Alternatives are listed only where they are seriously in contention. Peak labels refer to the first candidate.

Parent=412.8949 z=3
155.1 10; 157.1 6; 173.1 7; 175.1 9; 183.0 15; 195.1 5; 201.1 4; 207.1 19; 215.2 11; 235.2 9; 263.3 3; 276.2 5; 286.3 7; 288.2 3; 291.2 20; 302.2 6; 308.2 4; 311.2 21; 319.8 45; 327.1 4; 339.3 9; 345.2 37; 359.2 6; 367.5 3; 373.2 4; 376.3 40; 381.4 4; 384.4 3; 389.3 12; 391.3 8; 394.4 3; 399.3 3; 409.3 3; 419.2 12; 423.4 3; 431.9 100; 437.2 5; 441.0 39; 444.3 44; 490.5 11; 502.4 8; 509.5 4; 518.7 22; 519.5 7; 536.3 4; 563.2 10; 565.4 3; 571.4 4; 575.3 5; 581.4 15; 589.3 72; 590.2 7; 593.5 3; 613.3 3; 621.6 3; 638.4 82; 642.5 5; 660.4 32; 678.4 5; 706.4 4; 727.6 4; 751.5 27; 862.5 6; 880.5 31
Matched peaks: {"175.1": "y1", "183.0": "b2-H2O", "201.1": "b2", "288.2": "y2", "291.2": "y5^2 or b6-H2O^2", "319.8": "y6^2", "339.3": "b4-H2O", "345.2": "y3", "376.3": "y7^2", "431.9": "y8-H2O^2", "441.0": "y8^2", "444.3": "y4", "490.5": "y9^2", "518.7": "y10^2", "581.4": "y5", "638.4": "y6", "751.5": "y7", "862.5": "y8-H2O", "880.5": "y8"}
Candidate sequences:
1. EAGVELGHVGIR (99%)
Mods: none
Mass error: +0.5 ppm
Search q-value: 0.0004
Precursor neutral mass: 1235.663 Da

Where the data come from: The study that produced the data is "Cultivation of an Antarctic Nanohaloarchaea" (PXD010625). Sample conditions: run type: fraction series; organism: Candidatus Nanohaloarchaeum antarcticus with Halorubrum lacusprofundi (enrichment co-culture); material: cells (whole cell protein extract); extract: SDS-PAGE gel slice, in-gel trypsin digest; fraction: gel slice below 52 kDa. The proteins were cleaved with trypsin. Spectra were acquired on Orbitrap Fusion Lumos. Fragment m/z values are accurate only to about 0.5.